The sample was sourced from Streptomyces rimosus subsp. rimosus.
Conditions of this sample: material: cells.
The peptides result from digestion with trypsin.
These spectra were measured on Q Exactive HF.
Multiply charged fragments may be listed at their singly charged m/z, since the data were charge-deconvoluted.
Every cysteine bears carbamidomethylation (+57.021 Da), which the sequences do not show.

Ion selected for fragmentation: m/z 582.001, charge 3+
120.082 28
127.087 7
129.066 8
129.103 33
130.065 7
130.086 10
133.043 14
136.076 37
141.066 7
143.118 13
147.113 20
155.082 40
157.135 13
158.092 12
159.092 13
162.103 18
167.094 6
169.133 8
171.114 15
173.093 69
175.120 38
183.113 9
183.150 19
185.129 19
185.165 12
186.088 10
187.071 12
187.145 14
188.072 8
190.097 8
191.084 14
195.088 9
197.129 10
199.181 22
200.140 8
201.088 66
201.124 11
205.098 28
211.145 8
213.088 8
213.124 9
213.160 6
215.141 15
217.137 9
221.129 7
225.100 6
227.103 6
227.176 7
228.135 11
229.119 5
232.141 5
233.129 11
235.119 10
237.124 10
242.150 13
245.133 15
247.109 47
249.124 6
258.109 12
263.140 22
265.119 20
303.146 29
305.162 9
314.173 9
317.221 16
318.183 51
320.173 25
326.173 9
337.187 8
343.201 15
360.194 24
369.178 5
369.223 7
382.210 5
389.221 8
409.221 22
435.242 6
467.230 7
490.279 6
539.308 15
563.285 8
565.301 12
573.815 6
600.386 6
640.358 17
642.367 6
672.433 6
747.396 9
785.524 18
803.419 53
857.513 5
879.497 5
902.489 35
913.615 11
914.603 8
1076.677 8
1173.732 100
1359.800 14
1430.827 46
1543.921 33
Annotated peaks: {"147.113": "y1", "317.221": "y3", "672.433": "y6", "785.524": "y7", "913.615": "y8", "1076.677": "y9", "1173.732": "y10", "1359.800": "y12", "1430.827": "y13", "1543.921": "y14", "201.088": "b2", "314.173": "b3", "129.103": "y1-H2O", "130.086": "y1-NH3", "173.093": "a2", "242.150": "internal LAG", "258.109": "internal AGE", "389.221": "internal PYK", "136.076": "immonium Y"}
Ranking:
1. AELAGEPYKLELIGLK | 99%
Mods: none
Elemental formula: C81H134N18O24
Share of listed intensity explained: 32%
Backbone bonds with an ion: 10 of 15
Observed mass: 1742.981 Da